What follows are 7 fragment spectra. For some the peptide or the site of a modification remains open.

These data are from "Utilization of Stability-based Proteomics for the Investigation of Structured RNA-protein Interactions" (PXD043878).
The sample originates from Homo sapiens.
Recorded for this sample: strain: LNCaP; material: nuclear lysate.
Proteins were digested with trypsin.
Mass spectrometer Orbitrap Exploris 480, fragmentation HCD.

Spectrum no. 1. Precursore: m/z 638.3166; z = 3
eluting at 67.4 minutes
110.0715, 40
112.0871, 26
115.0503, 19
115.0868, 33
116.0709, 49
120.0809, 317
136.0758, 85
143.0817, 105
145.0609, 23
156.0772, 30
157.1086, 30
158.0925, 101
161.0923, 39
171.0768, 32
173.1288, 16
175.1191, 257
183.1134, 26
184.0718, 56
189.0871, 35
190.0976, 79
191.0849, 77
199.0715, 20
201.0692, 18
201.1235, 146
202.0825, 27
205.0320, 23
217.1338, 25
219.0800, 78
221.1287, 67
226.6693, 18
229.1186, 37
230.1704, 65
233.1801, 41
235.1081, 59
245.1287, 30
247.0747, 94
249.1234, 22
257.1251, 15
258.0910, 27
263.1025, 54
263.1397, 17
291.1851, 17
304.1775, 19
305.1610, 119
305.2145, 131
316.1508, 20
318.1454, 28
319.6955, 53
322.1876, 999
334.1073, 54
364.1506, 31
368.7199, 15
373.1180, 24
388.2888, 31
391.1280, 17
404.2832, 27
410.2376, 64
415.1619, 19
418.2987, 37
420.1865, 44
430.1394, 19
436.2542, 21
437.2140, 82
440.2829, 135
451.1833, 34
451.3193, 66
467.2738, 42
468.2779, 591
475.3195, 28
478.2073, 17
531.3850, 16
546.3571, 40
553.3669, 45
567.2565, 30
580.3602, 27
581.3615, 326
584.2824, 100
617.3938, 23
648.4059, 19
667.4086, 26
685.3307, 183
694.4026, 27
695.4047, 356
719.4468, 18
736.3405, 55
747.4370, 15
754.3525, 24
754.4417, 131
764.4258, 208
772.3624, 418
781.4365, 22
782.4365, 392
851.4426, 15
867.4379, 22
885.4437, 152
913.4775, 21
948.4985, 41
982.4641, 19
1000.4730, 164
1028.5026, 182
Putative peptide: [TMTpro]-YLGGSMDLSTFDFR (firm)
Fragment ions: 112.09: Imm-R-17, 115.05: internal GG, 120.08: Imm-F, 136.08: Imm-Y, 145.06: internal GS, 157.11: y1-18, 158.09: y1-17, 161.09: internal ST-28, 171.08: internal ST-18, 173.13: internal LS-28, 175.12: y1, 183.11: internal LS-18, 184.07: internal GGS-18, 189.09: internal ST, 191.08: internal SM-28, 201.07: internal SM-18, 201.12: internal LS, 202.08: internal GGS, 219.08: internal SM, 221.13: internal TF-28, 229.12: internal DL, 235.11: internal FD-28, 247.07: internal MD, 249.12: internal TF, 263.10: internal FD, 304.18: y2-18, 305.16: y2-17, 305.21: intact tag, 316.15: internal DLS, 322.19: y2, 334.11: internal SMD, 364.15: internal TFD, 391.13: internal GSMD, 420.19: y3-17, 437.21: y3, 440.28: a1, 451.18: internal STFD, 468.28: b1, 553.37: a2, 567.26: y4-17, 581.36: b2, 584.28: y4, 667.41: a4, 685.33: y5, 695.40: b4, 754.35: y6-18, 754.44: a5, 764.43: b5-18, 772.36: y6, 782.44: b5, 867.44: y7-18, 885.44: y7, 913.48: b6, 982.46: y8-18, 1000.47: y8, 1028.50: b7

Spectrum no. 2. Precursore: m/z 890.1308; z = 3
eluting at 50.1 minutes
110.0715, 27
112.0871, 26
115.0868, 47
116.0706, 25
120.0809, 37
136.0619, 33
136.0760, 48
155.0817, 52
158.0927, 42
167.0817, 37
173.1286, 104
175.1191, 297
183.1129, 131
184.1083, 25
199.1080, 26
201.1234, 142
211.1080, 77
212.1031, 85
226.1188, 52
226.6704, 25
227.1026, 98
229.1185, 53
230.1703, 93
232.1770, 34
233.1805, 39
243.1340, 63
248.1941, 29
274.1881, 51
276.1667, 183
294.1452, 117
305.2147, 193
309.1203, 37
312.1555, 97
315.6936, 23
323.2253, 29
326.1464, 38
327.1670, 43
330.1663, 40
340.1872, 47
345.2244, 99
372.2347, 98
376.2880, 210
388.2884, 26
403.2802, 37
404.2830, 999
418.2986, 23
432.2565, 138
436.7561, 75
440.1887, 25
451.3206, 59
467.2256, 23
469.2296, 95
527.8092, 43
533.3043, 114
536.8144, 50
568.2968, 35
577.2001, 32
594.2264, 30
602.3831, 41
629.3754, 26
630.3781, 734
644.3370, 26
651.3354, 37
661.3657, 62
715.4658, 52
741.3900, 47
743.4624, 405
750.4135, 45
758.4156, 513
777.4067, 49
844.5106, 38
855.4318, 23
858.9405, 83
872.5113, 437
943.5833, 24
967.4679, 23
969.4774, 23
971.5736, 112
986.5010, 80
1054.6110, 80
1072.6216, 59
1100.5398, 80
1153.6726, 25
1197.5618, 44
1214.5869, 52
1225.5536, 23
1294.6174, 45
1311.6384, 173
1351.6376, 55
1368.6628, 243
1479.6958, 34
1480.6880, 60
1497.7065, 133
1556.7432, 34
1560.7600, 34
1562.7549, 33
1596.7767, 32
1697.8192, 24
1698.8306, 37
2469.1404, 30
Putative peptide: [TMTpro]-VPEIEVTVEGPNNNNPQTSAVR (firm)
Fragment ions: 112.09: Imm-R-17, 155.08: internal GP, 158.09: y1-17, 173.13: internal VT-28, 175.12: y1, 183.11: internal VT-18, 184.11: internal PN-28, 199.11: internal PE-28, 201.12: internal VT, 211.11: internal EV-18, 212.10: internal PN, 226.12: internal PQ, 227.10: internal PE, 229.12: internal EV, 243.13: internal EI, 274.19: y2, 305.21: intact tag, 312.16: internal EVT-18, 326.15: internal PNN, 327.17: internal PQT, 330.17: internal EVT, 340.19: internal PEI, 345.22: y3, 376.29: a1, 404.28: b1, 432.26: y4, 440.19: internal PNNN, 469.23: internal PEIE, 533.30: y5, 568.30: internal PEIEV, 602.38: a3, 630.38: b3, 644.34: y6-17, 661.37: y6, 715.47: a4, 741.39: y7-17, 743.46: b4, 758.42: y7, 844.51: a5, 855.43: y8-17, 872.51: b5, 943.58: a6, 969.48: y9-17, 971.57: b6, 986.50: y9, 1054.61: b7-18, 1072.62: b7, 1100.54: y10, 1153.67: b8-18, 1197.56: y11-17, 1214.59: y11, 1294.62: y12-17, 1311.64: y12, 1351.64: y13-17, 1368.66: y13, 1479.70: y14-18, 1480.69: y14-17, 1497.71: y14, 1596.78: y15, 1697.82: y16, 1698.83: y16 M+1

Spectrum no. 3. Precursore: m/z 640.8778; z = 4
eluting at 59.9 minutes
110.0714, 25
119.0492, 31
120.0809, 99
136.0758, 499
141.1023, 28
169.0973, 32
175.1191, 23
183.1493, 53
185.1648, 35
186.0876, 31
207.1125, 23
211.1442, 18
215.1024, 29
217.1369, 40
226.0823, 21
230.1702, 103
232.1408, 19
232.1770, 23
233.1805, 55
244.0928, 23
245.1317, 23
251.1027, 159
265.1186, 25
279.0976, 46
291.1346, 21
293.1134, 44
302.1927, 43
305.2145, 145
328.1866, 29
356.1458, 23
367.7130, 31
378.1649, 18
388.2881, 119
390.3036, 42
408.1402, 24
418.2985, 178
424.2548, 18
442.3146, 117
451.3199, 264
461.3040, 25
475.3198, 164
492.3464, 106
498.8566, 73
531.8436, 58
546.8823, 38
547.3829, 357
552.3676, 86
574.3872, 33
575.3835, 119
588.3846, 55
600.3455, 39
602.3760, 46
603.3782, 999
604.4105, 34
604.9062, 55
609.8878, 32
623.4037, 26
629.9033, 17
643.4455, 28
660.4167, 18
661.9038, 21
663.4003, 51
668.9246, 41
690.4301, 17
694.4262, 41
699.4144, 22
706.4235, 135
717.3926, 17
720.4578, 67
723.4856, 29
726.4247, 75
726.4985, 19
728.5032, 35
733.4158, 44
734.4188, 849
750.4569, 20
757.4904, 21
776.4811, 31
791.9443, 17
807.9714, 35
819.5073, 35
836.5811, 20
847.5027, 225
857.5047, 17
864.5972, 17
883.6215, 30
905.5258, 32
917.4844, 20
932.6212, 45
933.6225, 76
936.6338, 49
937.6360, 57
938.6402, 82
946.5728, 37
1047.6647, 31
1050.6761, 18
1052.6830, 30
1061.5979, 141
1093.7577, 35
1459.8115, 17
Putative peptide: [TMTpro]-LGQMIVDYENPLK[TMTpro]K[TMTpro] (firm)
Fragment ions: 136.08: Imm-Y, 183.15: internal PL-28, 186.09: internal GQ, 211.14: internal PL, 215.10: internal VD, 217.14: internal MI-28, 226.08: internal EN-18, 244.09: internal EN, 245.13: internal MI, 251.10: internal DY-28, 265.12: internal YE-28, 279.10: internal DY, 293.11: internal YE, 305.21: intact tag, 328.19: internal IVD, 378.16: internal VDY, 390.30: a1, 408.14: internal DYE, 418.30: b1, 442.31: y2^2, 451.32: y1, 475.32: b2, 498.86: y3^2, 547.38: y4^2, 575.38: a3, 603.38: b3, 604.41: y5^2, 643.45: internal PLK[TMTpro], 660.42: y6-17^2, 668.92: y6^2, 706.42: a4, 717.39: b4-17, 734.42: b4, 750.46: y7^2, 757.49: internal NPLK[TMTpro], 807.97: y8^2, 819.51: a5, 847.50: b5, 857.50: y9^2, 883.62: y2, 905.53: y10-17^2, 946.57: b6, 1061.60: b7, 1093.76: y4

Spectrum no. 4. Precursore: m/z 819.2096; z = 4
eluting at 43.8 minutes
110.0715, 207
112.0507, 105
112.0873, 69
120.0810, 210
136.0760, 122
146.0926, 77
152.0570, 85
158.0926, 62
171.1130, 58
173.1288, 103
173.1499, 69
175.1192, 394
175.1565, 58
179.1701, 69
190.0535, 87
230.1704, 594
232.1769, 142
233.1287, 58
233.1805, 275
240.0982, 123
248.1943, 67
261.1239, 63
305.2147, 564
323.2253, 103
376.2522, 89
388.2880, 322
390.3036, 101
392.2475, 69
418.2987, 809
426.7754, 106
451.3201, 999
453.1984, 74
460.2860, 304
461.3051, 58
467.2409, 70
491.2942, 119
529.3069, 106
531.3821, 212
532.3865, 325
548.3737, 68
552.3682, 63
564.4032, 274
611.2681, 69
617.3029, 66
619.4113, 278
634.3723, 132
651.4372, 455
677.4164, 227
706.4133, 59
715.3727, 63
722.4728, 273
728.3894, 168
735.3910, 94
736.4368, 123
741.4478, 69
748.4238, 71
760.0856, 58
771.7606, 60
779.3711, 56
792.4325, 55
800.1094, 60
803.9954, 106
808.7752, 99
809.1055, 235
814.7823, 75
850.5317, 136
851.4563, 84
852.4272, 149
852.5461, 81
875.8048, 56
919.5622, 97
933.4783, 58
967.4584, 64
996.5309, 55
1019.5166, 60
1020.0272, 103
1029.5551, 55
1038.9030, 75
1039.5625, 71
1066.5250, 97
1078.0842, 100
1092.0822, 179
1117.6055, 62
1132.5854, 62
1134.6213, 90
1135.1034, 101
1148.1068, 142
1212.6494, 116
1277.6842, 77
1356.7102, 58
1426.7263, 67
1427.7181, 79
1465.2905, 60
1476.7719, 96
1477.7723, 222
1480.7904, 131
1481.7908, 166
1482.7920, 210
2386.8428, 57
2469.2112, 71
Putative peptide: [TMTpro]-K[TMTpro]DSETGENIRQAASSLQQASLK[TMTpro] (good)
Fragment ions: 112.09: Imm-R-17, 305.21: intact tag, 426.78: b2^2, 451.32: y1, 564.40: y2, 651.44: y3, 722.47: y4, 728.39: b15^3, 735.39: b8^2, 808.78: b17^3, 809.11: b17^3 M+1, 850.53: y5, 851.46: b18^3, 852.55: b2, 996.53: b13-17^2, 1039.56: b14-18^2, 1092.08: b15^2, 1212.65: b17^2

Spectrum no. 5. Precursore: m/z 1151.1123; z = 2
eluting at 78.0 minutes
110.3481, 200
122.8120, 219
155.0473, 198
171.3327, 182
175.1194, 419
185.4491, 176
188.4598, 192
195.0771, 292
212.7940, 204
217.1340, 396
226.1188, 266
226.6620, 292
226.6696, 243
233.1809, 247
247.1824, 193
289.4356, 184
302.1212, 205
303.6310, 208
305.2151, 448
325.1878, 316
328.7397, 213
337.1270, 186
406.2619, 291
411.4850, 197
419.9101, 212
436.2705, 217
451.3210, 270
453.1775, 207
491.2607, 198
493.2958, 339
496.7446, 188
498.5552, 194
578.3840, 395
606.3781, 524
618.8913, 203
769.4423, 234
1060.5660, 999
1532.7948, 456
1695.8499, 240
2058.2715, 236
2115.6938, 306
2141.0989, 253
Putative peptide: [TMTpro]-TSIYPFLDFMPSPQVVR (good)
Fragment ions: 175.12: y1, 305.22: intact tag, 325.19: internal PQV, 406.26: b1, 493.30: b2, 578.38: a3, 606.38: b3, 769.44: b4, 1060.57: y9, 1532.79: y13, 1695.85: y14

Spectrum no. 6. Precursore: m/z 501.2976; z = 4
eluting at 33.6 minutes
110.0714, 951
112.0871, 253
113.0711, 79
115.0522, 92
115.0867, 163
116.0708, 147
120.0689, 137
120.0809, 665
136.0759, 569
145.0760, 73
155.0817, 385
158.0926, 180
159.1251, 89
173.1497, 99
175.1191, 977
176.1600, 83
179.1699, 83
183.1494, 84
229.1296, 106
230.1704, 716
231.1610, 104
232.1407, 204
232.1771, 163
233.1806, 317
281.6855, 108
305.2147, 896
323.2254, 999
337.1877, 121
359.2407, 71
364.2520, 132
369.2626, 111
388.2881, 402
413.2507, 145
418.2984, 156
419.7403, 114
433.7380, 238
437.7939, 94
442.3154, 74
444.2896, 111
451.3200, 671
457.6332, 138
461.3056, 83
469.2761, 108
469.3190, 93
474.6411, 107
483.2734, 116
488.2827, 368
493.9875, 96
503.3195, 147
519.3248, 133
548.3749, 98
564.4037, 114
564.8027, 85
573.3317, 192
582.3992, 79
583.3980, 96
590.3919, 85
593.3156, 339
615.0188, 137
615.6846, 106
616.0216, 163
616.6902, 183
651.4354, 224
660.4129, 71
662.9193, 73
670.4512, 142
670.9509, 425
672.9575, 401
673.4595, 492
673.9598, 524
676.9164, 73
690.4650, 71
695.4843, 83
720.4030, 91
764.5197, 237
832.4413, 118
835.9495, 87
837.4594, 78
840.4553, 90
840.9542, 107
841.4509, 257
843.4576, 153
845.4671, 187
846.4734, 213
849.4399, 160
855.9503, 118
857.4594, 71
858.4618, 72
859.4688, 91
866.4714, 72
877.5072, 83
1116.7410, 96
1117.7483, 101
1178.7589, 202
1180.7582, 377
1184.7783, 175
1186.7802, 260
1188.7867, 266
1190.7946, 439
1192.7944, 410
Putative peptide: [TMTpro]-REFEVYGPIK[TMTpro]R (firm)
Fragment ions: 112.09: Imm-R-17, 120.08: Imm-F, 136.08: Imm-Y, 158.09: y1-17, 175.12: y1, 231.16: b1^2, 305.21: intact tag, 433.74: b4^2, 437.79: y5^2, 483.27: b5^2, 519.32: y6^2, 564.80: b6^2, 573.33: b2-17, 590.39: y2-17, 593.32: b7^2, 720.40: b3-17, 849.44: b4-17, 866.47: b4

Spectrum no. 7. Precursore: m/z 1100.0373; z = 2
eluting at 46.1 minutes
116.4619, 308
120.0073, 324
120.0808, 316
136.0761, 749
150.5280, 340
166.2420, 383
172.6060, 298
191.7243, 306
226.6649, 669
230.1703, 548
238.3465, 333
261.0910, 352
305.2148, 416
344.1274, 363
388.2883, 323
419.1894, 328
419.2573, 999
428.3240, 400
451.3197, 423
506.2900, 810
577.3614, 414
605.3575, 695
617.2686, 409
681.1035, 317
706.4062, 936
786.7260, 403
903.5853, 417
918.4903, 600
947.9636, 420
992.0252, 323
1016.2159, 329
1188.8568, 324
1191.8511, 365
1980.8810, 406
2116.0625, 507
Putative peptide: [TMTpro]-NSVTPDMMEEM[Oxidation]YK[TMTpro] (tentative) or [TMTpro]-NSVTPDM[Oxidation]MEEMYK[TMTpro] (speculative) or [TMTpro]-NSVTPDMM[Oxidation]EEMYK[TMTpro] (speculative)
Positional isomers that this scan does not fully resolve.
Fragment ions for the leading candidate: 136.08: Imm-Y, 305.21: intact tag, 344.13: internal PDM, 419.26: b1, 451.32: y1, 506.29: b2, 577.36: a3, 605.36: b3, 706.41: b4, 918.49: b6